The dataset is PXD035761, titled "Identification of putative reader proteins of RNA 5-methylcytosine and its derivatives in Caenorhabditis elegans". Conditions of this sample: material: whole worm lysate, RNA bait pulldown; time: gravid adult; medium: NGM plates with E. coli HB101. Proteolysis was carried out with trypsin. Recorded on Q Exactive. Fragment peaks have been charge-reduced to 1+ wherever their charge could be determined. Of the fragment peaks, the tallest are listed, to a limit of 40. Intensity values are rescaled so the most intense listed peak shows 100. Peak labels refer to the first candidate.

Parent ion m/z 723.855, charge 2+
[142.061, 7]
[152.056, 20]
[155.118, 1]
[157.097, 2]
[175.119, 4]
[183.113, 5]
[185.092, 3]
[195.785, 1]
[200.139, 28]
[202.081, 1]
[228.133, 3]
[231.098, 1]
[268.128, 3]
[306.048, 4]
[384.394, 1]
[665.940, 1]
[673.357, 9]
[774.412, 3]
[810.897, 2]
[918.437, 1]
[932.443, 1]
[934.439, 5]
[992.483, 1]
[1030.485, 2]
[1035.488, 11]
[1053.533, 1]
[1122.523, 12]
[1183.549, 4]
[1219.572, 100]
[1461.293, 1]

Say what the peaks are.
y1 +R (175.119) | y5 (673.357) | y6 +T (774.412) | y7 +C[Carbamidomethyl] (934.439) | y8 +T (1035.488) | y9 +S (1122.523) | y10 +P (1219.572) | b2 +NL (228.133) | a2 (200.139) | PS-CO internal (157.097) | PS internal (185.092) | TE internal (231.098)

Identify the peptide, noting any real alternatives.
NLPSTC[Carbamidomethyl]TEQQLR (0.99)

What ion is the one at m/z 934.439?
m/z 934.439 is identified as y7, representing the last 7 residues (CTEQQLR), charge 1+.

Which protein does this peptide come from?
RRM domain-containing protein (rbd-1, Q9XU67), residues 9 to 20.

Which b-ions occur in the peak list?
b2.